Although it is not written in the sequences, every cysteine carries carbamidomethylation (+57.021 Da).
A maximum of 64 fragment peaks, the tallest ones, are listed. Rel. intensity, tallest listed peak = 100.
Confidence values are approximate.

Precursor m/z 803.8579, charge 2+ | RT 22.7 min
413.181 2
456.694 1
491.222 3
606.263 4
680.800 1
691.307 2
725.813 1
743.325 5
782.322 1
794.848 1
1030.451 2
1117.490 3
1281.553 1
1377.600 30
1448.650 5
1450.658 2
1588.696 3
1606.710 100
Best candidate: SAAPYSTWHNGMER (confidence 90%)
Modifications: none
Formula: C69H99N21O22S
Mass error: +1.1 ppm
Intensity explained: 90%
Bond coverage: 6 of 13
Taxon: Caulobacter vibrioides
Neutral mass: 1605.701 Da
Annotated peaks: 456.694 [y7-NH3 2+] | 606.263 [y5] | 680.800 [y11-NH3 2+] | 743.325 [y6] | 794.848 [p-H2O 2+] | 1030.451 [y8] | 1117.490 [y9] | 1377.600 [y11] | 1448.650 [y12] | 1606.710 [p]

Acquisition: The sample was sourced from Caulobacter vibrioides NA1000. Proteins were digested with trypsin. The mass spectrometer used for acquisition was timsTOF Pro.